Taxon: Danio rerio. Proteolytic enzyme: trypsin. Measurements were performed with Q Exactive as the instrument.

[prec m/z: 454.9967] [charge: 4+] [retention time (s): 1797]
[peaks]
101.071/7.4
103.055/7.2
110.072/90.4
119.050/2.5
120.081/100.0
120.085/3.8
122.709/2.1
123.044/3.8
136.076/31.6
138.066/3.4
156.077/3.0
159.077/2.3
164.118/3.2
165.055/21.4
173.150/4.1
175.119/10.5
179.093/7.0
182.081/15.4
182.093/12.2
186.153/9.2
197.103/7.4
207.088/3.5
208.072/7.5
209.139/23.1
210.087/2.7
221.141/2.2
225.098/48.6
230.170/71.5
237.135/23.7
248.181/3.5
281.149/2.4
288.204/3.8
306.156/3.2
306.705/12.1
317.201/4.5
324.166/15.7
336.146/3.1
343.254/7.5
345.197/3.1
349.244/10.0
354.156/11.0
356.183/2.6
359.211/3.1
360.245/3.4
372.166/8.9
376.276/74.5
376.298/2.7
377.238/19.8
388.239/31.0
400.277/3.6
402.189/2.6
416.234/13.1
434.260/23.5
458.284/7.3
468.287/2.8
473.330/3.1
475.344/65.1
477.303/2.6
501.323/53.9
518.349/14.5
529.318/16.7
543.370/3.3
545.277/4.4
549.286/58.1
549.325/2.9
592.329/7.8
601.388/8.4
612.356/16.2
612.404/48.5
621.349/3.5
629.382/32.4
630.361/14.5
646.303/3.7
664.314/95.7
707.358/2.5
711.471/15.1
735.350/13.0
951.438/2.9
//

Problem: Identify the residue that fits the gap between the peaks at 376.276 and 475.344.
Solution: The gap comes to 99.068. The residue that fits is valine (V), residue mass 99.068.

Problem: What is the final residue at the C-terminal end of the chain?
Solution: Lysine (K).

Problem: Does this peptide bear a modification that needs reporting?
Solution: Yes, as follows: a TMT 6/10/11-plex tag on the N-terminus and a TMT 6/10/11-plex tag on K12.

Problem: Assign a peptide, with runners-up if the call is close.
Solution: (+229.16)-FGDDAFSHVHVK(+229.16)
ID confidence: firm, 99%
Alternatives: none in contention

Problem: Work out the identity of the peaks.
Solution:
mz,ion
376.276,y1
475.344,y2
612.404,y3
306.705,y3²⁺
711.471,y4
468.287,y6²⁺
377.238,b1
434.260,b2
549.286,b3
664.314,b4
735.350,b5
646.303,b4-H2O
951.438,b7-H2O
349.244,a1
707.358,a5
197.103,int(SH-CO)
207.088,int(SH-H2O)
209.139,int(HV-CO)
225.098,int(SH)
237.135,int(HV)
306.156,int(SHV-H2O)
324.166,int(SHV)
354.156,int(FSH-H2O)
372.166,int(FSH)
110.072,H immonium
120.081,F immonium
230.170,whole tag